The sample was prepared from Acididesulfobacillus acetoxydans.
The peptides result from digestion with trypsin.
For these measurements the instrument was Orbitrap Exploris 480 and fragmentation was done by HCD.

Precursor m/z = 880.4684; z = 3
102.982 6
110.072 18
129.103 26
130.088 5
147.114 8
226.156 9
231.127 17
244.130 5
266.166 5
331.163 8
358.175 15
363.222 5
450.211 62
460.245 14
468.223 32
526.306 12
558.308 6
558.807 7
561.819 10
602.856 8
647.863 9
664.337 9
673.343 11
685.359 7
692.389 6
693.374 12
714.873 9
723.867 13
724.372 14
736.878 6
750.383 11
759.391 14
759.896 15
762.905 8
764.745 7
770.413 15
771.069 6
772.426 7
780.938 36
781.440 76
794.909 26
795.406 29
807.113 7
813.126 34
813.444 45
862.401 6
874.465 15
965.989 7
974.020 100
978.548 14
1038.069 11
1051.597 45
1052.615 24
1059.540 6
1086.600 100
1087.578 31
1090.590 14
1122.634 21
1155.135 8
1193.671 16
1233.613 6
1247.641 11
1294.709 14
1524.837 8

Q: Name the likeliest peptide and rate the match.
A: SDKHPKPPEVTETAAPLRPQPSEK
Confidence: 0.99
Next best: -

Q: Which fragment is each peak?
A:
110.072	imm(H)
129.103	y1-H2O
130.088	y1-NH3
147.114	y1
226.156	internal PK
244.130	internal DK
331.163	b3
450.211	b4-H2O
460.245	y4
468.223	b4
526.306	y9^2
558.308	b10^2
558.807	b10^2 13C
561.819	y10^2
647.863	y12^2
664.337	b12-H2O^2
673.343	b12^2
685.359	y6
693.374	b6
714.873	b13-H2O^2
723.867	b13^2
724.372	b13^2 13C
750.383	b14-H2O^2
759.391	b14^2
759.896	b14^2 13C
762.905	y14^2
770.413	y21^3
772.426	b7-H2O
794.909	b15^2
795.406	b15^2 13C
874.465	p-H2O^3
974.020	y18^2
1038.069	y19^2
1051.597	y9
1086.600	y20^2
1090.590	b20^2
1122.634	y10
1155.135	y21^2
1193.671	y11
1294.709	y12